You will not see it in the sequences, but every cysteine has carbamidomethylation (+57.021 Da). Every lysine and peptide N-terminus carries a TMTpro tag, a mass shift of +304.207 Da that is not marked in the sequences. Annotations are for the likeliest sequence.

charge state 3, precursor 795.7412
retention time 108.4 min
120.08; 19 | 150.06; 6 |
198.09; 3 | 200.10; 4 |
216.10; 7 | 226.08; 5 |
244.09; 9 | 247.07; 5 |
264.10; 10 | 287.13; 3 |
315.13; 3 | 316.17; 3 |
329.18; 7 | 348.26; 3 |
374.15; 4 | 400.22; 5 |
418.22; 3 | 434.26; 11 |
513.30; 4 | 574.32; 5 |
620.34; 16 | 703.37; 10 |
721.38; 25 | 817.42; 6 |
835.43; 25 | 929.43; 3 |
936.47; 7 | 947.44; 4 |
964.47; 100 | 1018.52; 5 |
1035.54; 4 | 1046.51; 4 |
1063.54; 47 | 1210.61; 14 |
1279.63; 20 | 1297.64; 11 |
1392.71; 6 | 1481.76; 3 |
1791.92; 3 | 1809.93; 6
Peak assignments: 120.08 -> imm. F; 150.06 -> y1; 198.09 -> internal-TN-H2O; 200.10 -> internal-AQ; 216.10 -> internal-TN; 226.08 -> internal-NE-H2O; 244.09 -> internal-NE; 247.07 -> y2-NH3; 264.10 -> y2; 287.13 -> internal-ATN; 329.18 -> internal-TNL; 374.15 -> y3-H2O; 400.22 -> internal-LATN; 434.26 -> b1; 620.34 -> b2; 703.37 -> b3-H2O; 721.38 -> b3; 817.42 -> b4-H2O; 835.43 -> b4; 936.47 -> a5; 947.44 -> b5-NH3; 964.47 -> b5; 1035.54 -> a6; 1046.51 -> b6-NH3; 1063.54 -> b6; 1210.61 -> b7; 1279.63 -> b8-H2O; 1297.64 -> b8; 1392.71 -> b9-H2O; 1481.76 -> b10; 1791.92 -> b13-H2O; 1809.93 -> b13
Interpretation: EWTNEVFSLATNLLAQNM - confident
PTMs: only the fixed ones
Calculated monoisotopic mass: 2384.2007 Da
Error: +0.5 ppm
Explained intensity: 93%
Backbone bonds with an ion: 12 of 17
Protein match: 1-phosphatidylinositol 4,5-bisphosphate phosphodiesterase beta-1 (Plcb1, P10687)
Order not fixed by the main ion series: L9-A10, T11-L13, L14-Q16

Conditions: The sample material stems from Rattus norvegicus. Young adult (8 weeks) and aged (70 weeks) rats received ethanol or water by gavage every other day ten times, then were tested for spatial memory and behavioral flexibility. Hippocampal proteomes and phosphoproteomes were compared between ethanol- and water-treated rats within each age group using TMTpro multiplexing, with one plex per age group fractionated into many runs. Sample conditions: material: hippocampus; time: young adult (8 weeks old at start); tmt mix: ethanol gavage and water gavage rats; fraction: 18. Protein cleavage by trypsin. Instrument | Q Exactive HF.